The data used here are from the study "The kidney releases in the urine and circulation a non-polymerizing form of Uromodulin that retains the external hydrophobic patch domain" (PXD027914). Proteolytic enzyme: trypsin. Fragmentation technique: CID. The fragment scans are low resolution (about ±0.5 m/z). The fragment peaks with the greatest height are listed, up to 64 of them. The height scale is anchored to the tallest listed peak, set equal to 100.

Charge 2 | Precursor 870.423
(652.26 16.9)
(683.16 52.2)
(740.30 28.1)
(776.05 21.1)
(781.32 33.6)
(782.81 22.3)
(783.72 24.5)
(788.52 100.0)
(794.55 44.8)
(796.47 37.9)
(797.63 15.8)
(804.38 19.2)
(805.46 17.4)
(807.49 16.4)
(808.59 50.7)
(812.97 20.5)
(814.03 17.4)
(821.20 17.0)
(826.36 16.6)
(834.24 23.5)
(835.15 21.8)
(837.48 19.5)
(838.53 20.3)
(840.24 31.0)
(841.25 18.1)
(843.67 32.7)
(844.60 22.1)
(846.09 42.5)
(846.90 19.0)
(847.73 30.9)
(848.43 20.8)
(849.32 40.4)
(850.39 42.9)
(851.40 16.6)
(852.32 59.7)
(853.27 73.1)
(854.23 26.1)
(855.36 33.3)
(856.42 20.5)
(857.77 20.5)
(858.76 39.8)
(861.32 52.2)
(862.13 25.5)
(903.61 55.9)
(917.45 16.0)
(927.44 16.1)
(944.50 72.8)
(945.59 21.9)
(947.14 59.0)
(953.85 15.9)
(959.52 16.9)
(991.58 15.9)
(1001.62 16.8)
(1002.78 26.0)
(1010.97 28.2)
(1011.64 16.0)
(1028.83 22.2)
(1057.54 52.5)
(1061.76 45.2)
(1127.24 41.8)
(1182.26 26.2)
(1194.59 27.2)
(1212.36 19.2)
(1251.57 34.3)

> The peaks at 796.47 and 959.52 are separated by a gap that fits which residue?
For a gap of 163.05, the match is tyrosine (Y), with residue mass 163.06.

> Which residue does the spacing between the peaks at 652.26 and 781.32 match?
For a gap of 129.06, the match is glutamate (E), with residue mass 129.04.

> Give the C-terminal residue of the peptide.
Arginine [R].

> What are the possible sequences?
  IFDLGHLYEEYQGR [99%]

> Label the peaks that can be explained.
652.26 y5, 781.32 y6, 944.50 y7, 1057.54 y8, 1194.59 y9, 1251.57 y10, 796.47 b7, 959.52 b8, 927.44 y7-NH3, 861.32 prec-H2O²⁺, 797.63 b7 isotope, 945.59 y7 isotope

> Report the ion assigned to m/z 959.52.
The ion at m/z 959.52 is b8, corresponding to the first 8 residues (IFDLGHLY), charge 1+.

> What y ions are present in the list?
y5, y6, y7, y8, y9 and y10.

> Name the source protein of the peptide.
Keratin, type II cytoskeletal 80 (KRT80, Q6KB66), residues 125 to 138.

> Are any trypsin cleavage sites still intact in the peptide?
No, none.